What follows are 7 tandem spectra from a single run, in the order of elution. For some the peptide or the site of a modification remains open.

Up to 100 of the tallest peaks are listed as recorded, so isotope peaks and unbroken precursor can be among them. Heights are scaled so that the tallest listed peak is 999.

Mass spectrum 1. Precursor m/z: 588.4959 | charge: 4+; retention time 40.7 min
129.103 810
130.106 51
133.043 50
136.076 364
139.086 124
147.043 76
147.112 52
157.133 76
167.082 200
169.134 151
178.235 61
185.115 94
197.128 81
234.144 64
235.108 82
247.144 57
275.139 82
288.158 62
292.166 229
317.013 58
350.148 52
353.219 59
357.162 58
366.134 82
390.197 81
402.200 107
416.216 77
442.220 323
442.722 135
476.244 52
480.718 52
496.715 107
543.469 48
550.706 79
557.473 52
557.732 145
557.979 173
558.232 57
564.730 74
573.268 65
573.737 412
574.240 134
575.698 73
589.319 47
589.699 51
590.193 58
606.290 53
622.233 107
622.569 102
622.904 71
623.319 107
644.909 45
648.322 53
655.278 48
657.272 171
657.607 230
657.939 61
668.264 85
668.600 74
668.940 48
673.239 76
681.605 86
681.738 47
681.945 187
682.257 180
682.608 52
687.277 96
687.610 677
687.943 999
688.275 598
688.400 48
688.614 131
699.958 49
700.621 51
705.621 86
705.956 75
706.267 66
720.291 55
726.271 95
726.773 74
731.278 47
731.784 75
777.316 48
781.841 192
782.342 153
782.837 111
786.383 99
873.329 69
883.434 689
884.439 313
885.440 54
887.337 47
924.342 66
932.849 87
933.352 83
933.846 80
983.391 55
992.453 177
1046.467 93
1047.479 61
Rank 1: YKPVC(+57.02)NQVEC(+57.02)HPYFNQSK with an iron(III) ion in place of three protons (+52.911 Da) (unlocalised) - high, 90%
Annotated peaks:
* 129.103 = y1-H2O
* 130.106 = y1-H2O M+1
* 133.043 = imm. C(cam)
* 136.076 = imm. Y
* 147.112 = y1
* 234.144 = y2
* 275.139 = b2-NH3
* 292.166 = b2
* 357.162 = internal PVC(+57.02)
* 442.220 = y7++
* 442.722 = y7++ M+1
* 476.244 = y4
* 606.290 = y5-NH3
* 623.319 = y5
* 648.322 = b5
* 673.239 = y10-NH3++
* 681.738 = y10++
* 687.277 = y16+++
* 726.271 = b11-NH3++
* 726.773 = b11-NH3++ M+1
* 731.278 = y11++
* 731.784 = y11++ M+1
* 786.383 = y6
* 883.434 = y7
* 884.439 = y7 M+1
* 885.440 = y7 M+2

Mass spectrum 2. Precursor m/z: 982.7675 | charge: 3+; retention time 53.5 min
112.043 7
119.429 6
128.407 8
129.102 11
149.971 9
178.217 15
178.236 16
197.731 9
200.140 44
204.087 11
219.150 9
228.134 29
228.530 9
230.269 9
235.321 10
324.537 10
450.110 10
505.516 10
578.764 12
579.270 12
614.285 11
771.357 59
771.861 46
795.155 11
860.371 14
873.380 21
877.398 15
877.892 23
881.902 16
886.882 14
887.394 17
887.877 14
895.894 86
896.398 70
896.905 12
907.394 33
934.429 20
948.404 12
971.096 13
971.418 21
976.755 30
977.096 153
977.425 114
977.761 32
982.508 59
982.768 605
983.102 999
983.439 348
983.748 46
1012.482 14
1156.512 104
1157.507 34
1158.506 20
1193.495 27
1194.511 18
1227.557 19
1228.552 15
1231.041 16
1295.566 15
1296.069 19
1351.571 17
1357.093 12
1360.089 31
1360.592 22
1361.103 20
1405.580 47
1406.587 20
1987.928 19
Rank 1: NLEENYC(+57.02)RNPN(+0.98)GEKAPWC(+57.02)YTTNSK - high, 90%
Annotated peaks:
* 129.102 = y1-H2O
* 200.140 = a2
* 228.134 = b2
* 578.764 = y9++
* 579.270 = y9++ M+1
* 614.285 = y10++
* 771.357 = y13++
* 771.861 = y13++ M+1
* 860.371 = b14++
* 873.380 = y7
* 877.398 = y15++
* 877.892 = y15++ M+1
* 886.882 = b15-H2O++
* 887.394 = b15-NH3++
* 895.894 = b15++
* 896.398 = b15++ M+1
* 896.905 = b15++ M+2
* 934.429 = y16++
* 976.755 = prec-H2O+++
* 977.096 = prec-NH3+++
* 977.425 = prec-NH3+++ M+1
* 977.761 = prec-NH3+++ M+2
* 982.768 = prec+++
* 983.102 = prec+++ M+1
* 983.439 = prec+++ M+2
* 1012.482 = y17++
* 1156.512 = y9
* 1157.507 = y9 M+1
* 1158.506 = y9 M+2
* 1193.495 = b9
* 1227.557 = y10
* 1228.552 = y10 M+1
* 1231.041 = y20++
* 1295.566 = y21++
* 1296.069 = y21++ M+1
* 1351.571 = y22-NH3++
* 1357.093 = b22++
* 1360.089 = y22++
* 1360.592 = y22++ M+1
* 1361.103 = y22++ M+2
* 1405.580 = b11
* 1406.587 = b11 M+1

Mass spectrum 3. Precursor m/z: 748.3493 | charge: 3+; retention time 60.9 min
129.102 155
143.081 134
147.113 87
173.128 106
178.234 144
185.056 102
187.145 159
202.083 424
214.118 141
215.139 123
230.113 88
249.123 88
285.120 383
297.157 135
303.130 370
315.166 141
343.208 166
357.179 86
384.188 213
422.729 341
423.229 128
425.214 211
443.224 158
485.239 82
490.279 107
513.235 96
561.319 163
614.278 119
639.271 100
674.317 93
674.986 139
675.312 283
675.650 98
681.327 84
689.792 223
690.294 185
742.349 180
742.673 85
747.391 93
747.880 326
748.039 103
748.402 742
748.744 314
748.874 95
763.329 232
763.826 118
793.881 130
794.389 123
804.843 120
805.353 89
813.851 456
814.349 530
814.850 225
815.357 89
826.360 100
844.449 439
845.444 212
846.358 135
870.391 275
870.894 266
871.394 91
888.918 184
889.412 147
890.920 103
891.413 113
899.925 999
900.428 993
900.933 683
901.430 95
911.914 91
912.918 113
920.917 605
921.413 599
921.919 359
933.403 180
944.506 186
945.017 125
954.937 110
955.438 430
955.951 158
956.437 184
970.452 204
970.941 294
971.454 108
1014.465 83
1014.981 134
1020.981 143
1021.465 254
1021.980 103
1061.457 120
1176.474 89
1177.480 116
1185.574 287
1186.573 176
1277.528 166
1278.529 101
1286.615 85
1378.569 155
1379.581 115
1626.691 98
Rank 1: SNTVTITFTTDQSGDHM(+15.99)GWK isolated at M+1 - high, 90%
Annotated peaks:
* 129.102 = y1-H2O
* 147.113 = y1
* 185.056 = b2-NH3
* 202.083 = b2
* 285.120 = b3-H2O
* 297.157 = internal NTV-H2O
* 303.130 = b3
* 315.166 = internal NTV
* 384.188 = b4-H2O
* 485.239 = b5-H2O
* 639.271 = y11++
* 674.317 = y5
* 689.792 = y12++
* 690.294 = y12++ M+1
* 742.349 = prec-NH3+++
* 763.329 = y13++
* 763.826 = y13++ M+1
* 804.843 = y14-H2O++
* 813.851 = y14++
* 814.349 = y14++ M+1
* 814.850 = y14++ M+2
* 815.357 = y14++ M+3
* 846.358 = y7
* 870.391 = y15++
* 870.894 = y15++ M+1
* 871.394 = y15++ M+2
* 888.918 = y16-CH4SO++
* 889.412 = y16-CH4SO++ M+1
* 911.914 = y16-H2O++
* 920.917 = y16++
* 921.413 = y16++ M+1
* 921.919 = y16++ M+2
* 933.403 = y8
* 955.438 = b18++
* 970.452 = y17++
* 1020.981 = y18++
* 1061.457 = y9
* 1176.474 = y10
* 1177.480 = y10 M+1
* 1277.528 = y11
* 1278.529 = y11 M+1
* 1378.569 = y12
* 1379.581 = y12 M+1
* 1626.691 = y14

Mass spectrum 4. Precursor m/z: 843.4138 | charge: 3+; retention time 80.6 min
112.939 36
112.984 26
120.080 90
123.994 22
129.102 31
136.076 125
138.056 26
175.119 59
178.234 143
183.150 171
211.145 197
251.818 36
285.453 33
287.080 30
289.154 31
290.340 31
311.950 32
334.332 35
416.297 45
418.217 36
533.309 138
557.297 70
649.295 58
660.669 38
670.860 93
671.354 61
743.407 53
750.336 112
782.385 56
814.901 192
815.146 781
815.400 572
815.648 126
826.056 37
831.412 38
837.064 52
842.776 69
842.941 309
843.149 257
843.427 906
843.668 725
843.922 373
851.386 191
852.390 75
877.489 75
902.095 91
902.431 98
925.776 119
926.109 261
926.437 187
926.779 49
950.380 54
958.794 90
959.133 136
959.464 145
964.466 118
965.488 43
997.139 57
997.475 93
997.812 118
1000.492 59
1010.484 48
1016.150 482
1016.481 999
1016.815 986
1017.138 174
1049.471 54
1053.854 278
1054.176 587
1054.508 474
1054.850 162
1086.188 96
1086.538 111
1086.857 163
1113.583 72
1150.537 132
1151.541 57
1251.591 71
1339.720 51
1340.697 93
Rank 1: TGESVRLPC(+57.02)LYTGEITTAC(+57.02)WGR isolated at M+1 - very high, 99%
Annotated peaks:
* 136.076 = imm. Y
* 175.119 = y1
* 418.217 = y3
* 557.297 = b10++
* 649.295 = y5
* 743.407 = b7
* 750.336 = y6
* 782.385 = b14++
* 837.064 = prec-H2O+++
* 851.386 = y7
* 852.390 = y7 M+1
* 964.466 = y8
* 1000.492 = b9
* 1113.583 = b10
* 1150.537 = y10
* 1151.541 = y10 M+1
* 1251.591 = y11

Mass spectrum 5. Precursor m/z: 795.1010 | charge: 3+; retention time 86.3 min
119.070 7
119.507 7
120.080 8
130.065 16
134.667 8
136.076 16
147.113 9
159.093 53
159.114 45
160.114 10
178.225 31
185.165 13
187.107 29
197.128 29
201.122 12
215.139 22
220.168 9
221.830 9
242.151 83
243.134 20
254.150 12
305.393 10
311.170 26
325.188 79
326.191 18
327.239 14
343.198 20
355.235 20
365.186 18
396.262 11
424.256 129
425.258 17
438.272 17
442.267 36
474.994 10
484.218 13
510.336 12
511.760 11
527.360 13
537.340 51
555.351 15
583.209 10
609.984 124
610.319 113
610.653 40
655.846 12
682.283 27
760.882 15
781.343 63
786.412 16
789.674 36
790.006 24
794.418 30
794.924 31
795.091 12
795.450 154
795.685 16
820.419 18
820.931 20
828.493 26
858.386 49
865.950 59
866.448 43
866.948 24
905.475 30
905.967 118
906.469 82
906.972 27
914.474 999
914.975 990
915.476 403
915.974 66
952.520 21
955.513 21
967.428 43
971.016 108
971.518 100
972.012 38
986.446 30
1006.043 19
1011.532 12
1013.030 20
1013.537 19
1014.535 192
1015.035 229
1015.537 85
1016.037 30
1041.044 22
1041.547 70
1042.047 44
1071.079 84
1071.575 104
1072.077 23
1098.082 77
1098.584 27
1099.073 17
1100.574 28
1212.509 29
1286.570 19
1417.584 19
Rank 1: AAVLSLPPISSC(+57.02)PRPQVTWFR isolated at M+1 - high, 90%
Annotated peaks:
* 120.080 = imm. F
* 159.093 = imm. W
* 242.151 = b3
* 325.188 = internal PQV
* 326.191 = internal PQV M+1
* 327.239 = a4
* 355.235 = b4
* 424.256 = b5-H2O
* 425.258 = b5-H2O M+1
* 442.267 = b5
* 527.360 = a6
* 537.340 = b6-H2O
* 555.351 = b6
* 760.882 = y12++
* 865.950 = y14++
* 866.448 = y14++ M+1
* 866.948 = y14++ M+2
* 905.475 = y15-H2O++
* 905.967 = y15-NH3++
* 906.469 = y15-NH3++ M+1
* 906.972 = y15-NH3++ M+2
* 914.474 = y15++
* 914.975 = y15++ M+1
* 915.476 = y15++ M+2
* 915.974 = y15++ M+3
* 971.016 = y16++
* 971.518 = y16++ M+1
* 972.012 = y16++ M+2
* 1014.535 = y17++
* 1015.035 = y17++ M+1
* 1015.537 = y17++ M+2
* 1016.037 = y17++ M+3
* 1071.079 = y18++
* 1071.575 = y18++ M+1
* 1072.077 = y18++ M+2

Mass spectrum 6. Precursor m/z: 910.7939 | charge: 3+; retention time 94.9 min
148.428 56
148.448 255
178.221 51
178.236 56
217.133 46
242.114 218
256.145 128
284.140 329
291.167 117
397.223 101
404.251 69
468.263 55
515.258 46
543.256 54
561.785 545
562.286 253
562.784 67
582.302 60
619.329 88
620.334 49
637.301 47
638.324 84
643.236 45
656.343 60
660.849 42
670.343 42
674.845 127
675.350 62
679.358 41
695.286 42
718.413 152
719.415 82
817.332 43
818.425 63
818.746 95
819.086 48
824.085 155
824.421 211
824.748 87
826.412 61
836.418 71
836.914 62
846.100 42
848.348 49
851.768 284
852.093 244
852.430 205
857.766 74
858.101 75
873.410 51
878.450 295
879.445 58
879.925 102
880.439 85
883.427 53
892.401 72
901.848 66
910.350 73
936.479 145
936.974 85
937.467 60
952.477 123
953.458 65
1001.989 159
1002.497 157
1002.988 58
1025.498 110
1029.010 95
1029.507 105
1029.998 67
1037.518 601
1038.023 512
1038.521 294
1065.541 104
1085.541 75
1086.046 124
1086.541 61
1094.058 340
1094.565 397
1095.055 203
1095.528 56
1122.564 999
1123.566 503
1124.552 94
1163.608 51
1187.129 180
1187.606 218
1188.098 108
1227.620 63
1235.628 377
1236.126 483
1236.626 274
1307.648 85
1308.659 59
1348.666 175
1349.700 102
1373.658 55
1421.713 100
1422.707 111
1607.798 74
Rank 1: GTTPWIAMLSHLNGQPFC(+57.02)GGSLLGSK isolated at M+1 - very high, 99%
Annotated peaks:
* 242.114 = b3-H2O
* 256.145 = internal PW-CO
* 284.140 = internal PW
* 291.167 = y3
* 397.223 = internal PWI
* 404.251 = y4
* 468.263 = internal PWIA
* 543.256 = b5
* 561.785 = y11++
* 562.286 = y11++ M+1
* 562.784 = y11++ M+2
* 638.324 = b6-H2O
* 656.343 = b6
* 718.413 = y8
* 719.415 = y8 M+1
* 824.085 = y23+++
* 824.421 = y23+++ M+1
* 824.748 = y23+++ M+2
* 836.418 = y16++
* 836.914 = y16++ M+1
* 857.766 = y24+++
* 858.101 = y24+++ M+1
* 878.450 = y9
* 879.445 = y9 M+1
* 879.925 = y17++
* 936.479 = y18++
* 936.974 = y18++ M+1
* 1001.989 = y19++
* 1002.497 = y19++ M+1
* 1025.498 = y10
* 1029.010 = y20-NH3++
* 1029.507 = y20-NH3++ M+1
* 1037.518 = y20++
* 1038.023 = y20++ M+1
* 1038.521 = y20++ M+2
* 1085.541 = y21-NH3++
* 1086.046 = y21-NH3++ M+1
* 1086.541 = y21-NH3++ M+2
* 1094.058 = y21++
* 1094.565 = y21++ M+1
* 1122.564 = y11
* 1123.566 = y11 M+1
* 1235.628 = y23++
* 1236.126 = y23++ M+1
* 1236.626 = y23++ M+2
* 1307.648 = y13
* 1308.659 = y13 M+1
* 1422.707 = b13
* 1607.798 = b15

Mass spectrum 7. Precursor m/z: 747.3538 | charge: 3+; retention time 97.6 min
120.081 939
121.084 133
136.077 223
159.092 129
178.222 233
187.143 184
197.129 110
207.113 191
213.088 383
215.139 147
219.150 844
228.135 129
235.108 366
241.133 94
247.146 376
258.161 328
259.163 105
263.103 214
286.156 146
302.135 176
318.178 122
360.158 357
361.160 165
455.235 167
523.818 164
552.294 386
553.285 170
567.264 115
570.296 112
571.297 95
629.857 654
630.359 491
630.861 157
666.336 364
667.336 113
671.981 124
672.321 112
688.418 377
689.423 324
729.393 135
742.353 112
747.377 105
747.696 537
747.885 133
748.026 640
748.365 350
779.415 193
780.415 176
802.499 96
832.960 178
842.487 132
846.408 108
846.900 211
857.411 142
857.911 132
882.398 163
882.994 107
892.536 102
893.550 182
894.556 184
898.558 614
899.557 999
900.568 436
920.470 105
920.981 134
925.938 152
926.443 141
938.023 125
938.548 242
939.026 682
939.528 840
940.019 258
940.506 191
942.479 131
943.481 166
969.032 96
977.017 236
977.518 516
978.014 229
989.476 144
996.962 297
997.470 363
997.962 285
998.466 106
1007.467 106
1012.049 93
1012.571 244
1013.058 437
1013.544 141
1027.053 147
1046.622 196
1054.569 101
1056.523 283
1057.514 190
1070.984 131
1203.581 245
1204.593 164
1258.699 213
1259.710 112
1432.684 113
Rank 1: VFSDVMEDLFNYINPHNGK isolated at M+1 - low, 55%
Annotated peaks:
* 120.081 = imm. F
* 121.084 = imm. F M+1
* 136.077 = imm. Y
* 219.150 = a2
* 247.146 = b2
* 302.135 = internal SDV
* 318.178 = y3
* 360.158 = internal VME
* 361.160 = internal VME M+1
* 455.235 = y4
* 552.294 = y5
* 666.336 = y6
* 667.336 = y6 M+1
* 779.415 = y7
* 780.415 = y7 M+1
* 846.408 = y14++
* 942.479 = y8
* 943.481 = y8 M+1
* 996.962 = y17++
* 997.470 = y17++ M+1
* 1056.523 = y9
* 1203.581 = y10
* 1204.593 = y10 M+1

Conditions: Digestion protease: trypsin. MS instrument: Orbitrap Fusion Lumos | fragmentation: HCD.